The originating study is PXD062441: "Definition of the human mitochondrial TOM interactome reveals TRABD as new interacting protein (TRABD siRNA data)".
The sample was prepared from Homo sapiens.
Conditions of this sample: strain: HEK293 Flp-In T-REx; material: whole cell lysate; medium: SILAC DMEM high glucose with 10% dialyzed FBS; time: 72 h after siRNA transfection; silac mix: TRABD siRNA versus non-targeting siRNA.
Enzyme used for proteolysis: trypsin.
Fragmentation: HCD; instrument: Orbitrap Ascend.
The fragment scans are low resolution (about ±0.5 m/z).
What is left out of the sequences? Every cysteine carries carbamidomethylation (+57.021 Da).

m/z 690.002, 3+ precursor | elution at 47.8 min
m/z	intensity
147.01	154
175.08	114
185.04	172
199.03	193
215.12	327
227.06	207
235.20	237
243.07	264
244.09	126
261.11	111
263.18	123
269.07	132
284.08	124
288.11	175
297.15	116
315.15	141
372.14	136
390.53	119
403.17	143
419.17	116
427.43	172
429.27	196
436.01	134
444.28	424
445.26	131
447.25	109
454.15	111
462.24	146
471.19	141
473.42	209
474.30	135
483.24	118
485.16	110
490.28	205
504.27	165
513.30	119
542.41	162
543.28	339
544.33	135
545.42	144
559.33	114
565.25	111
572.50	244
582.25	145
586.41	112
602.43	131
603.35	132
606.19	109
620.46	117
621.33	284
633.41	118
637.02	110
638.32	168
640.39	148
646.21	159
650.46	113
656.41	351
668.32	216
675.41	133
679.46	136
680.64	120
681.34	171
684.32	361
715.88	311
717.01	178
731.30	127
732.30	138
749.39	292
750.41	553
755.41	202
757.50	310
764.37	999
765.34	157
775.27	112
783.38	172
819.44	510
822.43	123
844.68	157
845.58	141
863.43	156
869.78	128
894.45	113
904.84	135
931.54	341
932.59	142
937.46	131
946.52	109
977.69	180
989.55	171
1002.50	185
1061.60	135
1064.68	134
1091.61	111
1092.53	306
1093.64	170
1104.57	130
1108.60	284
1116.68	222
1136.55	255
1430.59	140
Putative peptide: IILSNPPSQGDYHGCPFR[Label:13C(6)15N(4)]
Match confidence: almost certain
Modified residues: a heavy SILAC label on R18; Molecular formula: C85[13C]6H136N22[15N]4O27S; Explained intensity: 22%; Protein: DNA primase large subunit (PRIM2, P49643); Taxon: Homo sapiens
Fragment assignments: y1 (185.04), y3²⁺ (215.12), b2 (227.06), b4 (427.43), y3 (429.27), b6-H2O (620.46), b6-NH3 (621.33), b6 (638.32), y5 (646.21), p-H2O³⁺ (684.32), y12²⁺ (715.88), y13²⁺ (764.37), y6 (783.38), b8 (822.43), y7 (946.52), y8 (1061.60), y12 (1430.59)